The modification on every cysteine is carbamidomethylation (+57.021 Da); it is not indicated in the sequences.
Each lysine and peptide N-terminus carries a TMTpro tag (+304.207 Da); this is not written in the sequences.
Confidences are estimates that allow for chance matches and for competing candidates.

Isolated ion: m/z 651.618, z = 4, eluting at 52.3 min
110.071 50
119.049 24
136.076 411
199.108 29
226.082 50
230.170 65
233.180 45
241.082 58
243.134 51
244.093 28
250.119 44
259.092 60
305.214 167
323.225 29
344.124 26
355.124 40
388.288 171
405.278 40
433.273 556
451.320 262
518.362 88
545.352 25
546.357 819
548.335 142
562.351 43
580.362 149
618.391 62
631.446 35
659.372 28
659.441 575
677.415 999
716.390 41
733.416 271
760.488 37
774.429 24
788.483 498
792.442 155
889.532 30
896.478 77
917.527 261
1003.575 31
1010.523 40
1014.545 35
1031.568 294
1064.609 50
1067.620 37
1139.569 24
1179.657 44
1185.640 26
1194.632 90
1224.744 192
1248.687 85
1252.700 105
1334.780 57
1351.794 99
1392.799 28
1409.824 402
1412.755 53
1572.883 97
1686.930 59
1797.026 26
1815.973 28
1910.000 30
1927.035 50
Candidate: QILEENYGQKDPEK
Probability: 99%
Molecular formula: C97[13C]21H190N22[15N]6O36
Calculated mass: 2602.4424 Da
Share of listed intensity explained: 85%
Bonds covered: 12 of 13
Neutral mass: 2602.443 Da
Stretches of unproven order: G8-Q9
Labelled peaks:
136.076 imm Y
226.082 internal EN-18
241.082 internal EE-18
243.134 internal LE
244.093 internal EN
259.092 internal EE
305.214 cleaved tag
405.278 a1
433.273 b1
451.320 y1
518.362 a2
546.357 b2
548.335 internal KD
562.351 y2-18
580.362 y2
618.391 internal GQK
631.446 a3
659.441 b3
677.415 y3
733.416 internal GQKD
760.488 a4
774.429 y4-18
788.483 b4
792.442 y4
889.532 a5
917.527 b5
1003.575 a6
1014.545 b6-17
1031.568 b6
1194.632 b7
1224.744 y5
1334.780 y6-18
1392.799 y7-17
1409.824 y7
1572.883 y8
1686.930 y9
1815.973 y10
1910.000 b11-17
1927.035 b11

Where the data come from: organism=Rattus norvegicus. Recorded for this sample: material: hippocampus; time: aged (70 weeks old at start); tmt mix: ethanol gavage and water gavage rats; fraction: 23. Enzymatic digestion was performed using trypsin. MS instrument: Q Exactive HF.